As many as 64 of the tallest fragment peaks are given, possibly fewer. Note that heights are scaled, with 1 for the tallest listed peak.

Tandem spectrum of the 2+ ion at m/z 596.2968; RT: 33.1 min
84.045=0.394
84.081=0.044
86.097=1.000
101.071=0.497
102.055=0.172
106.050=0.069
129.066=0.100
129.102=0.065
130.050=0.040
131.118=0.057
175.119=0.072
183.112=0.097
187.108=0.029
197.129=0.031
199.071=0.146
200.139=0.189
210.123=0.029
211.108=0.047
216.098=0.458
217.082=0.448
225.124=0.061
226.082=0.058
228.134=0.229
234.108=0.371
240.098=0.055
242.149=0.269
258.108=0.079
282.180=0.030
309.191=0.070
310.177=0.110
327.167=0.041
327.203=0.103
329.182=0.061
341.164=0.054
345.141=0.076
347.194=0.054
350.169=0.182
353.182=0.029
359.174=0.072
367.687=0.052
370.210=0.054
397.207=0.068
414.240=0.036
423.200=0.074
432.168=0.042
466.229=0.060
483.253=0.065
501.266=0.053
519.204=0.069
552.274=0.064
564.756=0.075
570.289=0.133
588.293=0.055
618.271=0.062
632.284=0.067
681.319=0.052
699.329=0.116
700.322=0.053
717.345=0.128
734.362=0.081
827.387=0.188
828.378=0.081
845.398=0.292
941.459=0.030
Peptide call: QVVSSSEQLQS
How sure: high, 99%
Error: +1.0 ppm
Bond coverage: 9 of 10
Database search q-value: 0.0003
Precursor neutral mass: 1190.579 Da
Fragment matches:
- 106.050: y1+ +S
- 234.108: y2+ +Q
- 347.194: y3+ +L
- 228.134: b2+ +QV
- 327.203: b3+ +V
- 414.240: b4+ +S
- 501.266: b5+ +S
- 588.293: b6+ +S
- 717.345: b7+ +E
- 845.398: b8+ +Q
- 216.098: y2-H2O+
- 217.082: y2-NH3+
- 329.182: y3-H2O+
- 210.123: b2-H2O+
- 211.108: b2-NH3+
- 309.191: b3-H2O+
- 310.177: b3-NH3+
- 397.207: b4-NH3+
- 483.253: b5-H2O+
- 570.289: b6-H2O+
- 699.329: b7-H2O+
- 700.322: b7-NH3+
- 827.387: b8-H2O+
- 828.378: b8-NH3+
- 941.459: b9-NH3+
- 101.071: a1+
- 200.139: a2+
- 187.108: VS internal
- 240.098: EQ-H2O internal
- 242.149: QL internal
- 258.108: EQ internal
- 345.141: SEQ internal
- 370.210: QLQ internal
- 84.045: Imm-E-H2O
- 86.097: Imm-L/I
- 102.055: Imm-E

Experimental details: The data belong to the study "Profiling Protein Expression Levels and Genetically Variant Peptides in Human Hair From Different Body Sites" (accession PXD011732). The sample originates from Homo sapiens. Protein digestion was performed with trypsin. MS/MS on Q Exactive, fragmentation by HCD.